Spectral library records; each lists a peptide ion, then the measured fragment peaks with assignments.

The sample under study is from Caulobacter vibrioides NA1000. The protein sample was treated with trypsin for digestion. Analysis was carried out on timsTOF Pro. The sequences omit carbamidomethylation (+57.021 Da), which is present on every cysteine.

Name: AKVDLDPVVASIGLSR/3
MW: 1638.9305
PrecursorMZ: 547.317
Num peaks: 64
375.24 12 y3
414.24 16
432.26 100 y4
487.18 6
521.22 5
527.32 11 b5
531.20 9
541.23 12
545.34 42 y5
592.32 20
596.34 7
597.24 6
614.36 7 y6-18
624.33 13 b6-18
632.37 86 y6
636.35 26
642.34 72 b6
645.35 4
672.33 6
685.40 7 y7-18
689.34 9
703.41 97 y7
706.36 5
715.36 7
718.32 5
723.44 11
724.82 9
732.82 7
733.33 15
738.83 6
739.40 21 b7
739.40 19
741.41 9
746.33 5
750.39 5
755.34 6
783.27 6
802.48 52 y8
803.29 8
810.47 16 a8
838.47 68 b8
838.51 4
937.54 16 b9
956.34 10
998.61 5 y10
1005.36 7
1069.58 12
1077.59 9 b11-18
1095.60 5 b11
1156.47 6
1163.46 6
1217.50 8
1235.50 9
1246.50 8
1264.52 5
1403.62 7
1421.62 7
1446.62 13
1472.63 9
1474.62 10
1508.67 6
1573.66 8
1622.68 14
1639.70 33
Conf.: 99%